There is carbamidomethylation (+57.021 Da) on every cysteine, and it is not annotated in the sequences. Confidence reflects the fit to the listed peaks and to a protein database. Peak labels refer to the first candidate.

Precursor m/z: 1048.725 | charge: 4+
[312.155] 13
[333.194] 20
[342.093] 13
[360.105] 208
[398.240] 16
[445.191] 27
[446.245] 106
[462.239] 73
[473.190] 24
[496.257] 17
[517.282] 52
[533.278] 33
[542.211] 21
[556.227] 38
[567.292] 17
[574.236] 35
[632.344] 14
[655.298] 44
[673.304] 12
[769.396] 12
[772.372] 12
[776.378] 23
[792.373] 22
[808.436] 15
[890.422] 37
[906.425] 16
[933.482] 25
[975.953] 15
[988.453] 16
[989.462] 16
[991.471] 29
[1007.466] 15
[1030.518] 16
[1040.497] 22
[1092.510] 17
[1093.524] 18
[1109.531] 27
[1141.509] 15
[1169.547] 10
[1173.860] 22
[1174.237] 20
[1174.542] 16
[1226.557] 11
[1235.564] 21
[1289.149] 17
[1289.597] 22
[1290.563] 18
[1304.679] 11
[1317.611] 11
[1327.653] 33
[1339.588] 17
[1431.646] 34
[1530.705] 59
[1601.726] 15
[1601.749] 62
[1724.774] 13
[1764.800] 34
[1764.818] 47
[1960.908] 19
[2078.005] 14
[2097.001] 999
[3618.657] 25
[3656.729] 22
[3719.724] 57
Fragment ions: 446.245 = y4, 517.282 = y5 +A, 776.378 = y7 +CV, 890.422 = y8 +N, 991.471 = y9 +T, 1092.510 = y10 +T, 1339.588 = y12 +SC, 1724.774 = y16, 1960.908 = y18 +HV, 1173.860 = y32^3, 3618.657 = y33 +V, 3719.724 = y34 +T, 360.105 = b3 +DED, 473.190 = b4 +I, 574.236 = b5 +T, 673.304 = b6 +V, 772.372 = b7 +V, 1317.611 = b12, 1226.557 = y23-17^2, 342.093 = b3-18, 556.227 = b5-18, 655.298 = b6-18, 445.191 = a4, 1289.597 = a12
Match: DEDITVVM[Oxidation]GVNQDKYDAANHHVISNASCTTNCVAPMAK, very likely, 90%
Intensity explained: 31% | Species: Streptomyces rimosus | Order not shown by the fragments: D1-D3, M8-Q12, D13-H20, H21-V22, I23-A26, S27-C28, C32-V33, P35-K38

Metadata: Source species: Streptomyces rimosus subsp. rimosus. Recorded for this sample: material: cells. The digest was prepared with trypsin. Acquired on Q Exactive HF. Note that fragments of known charge are reported as if singly charged.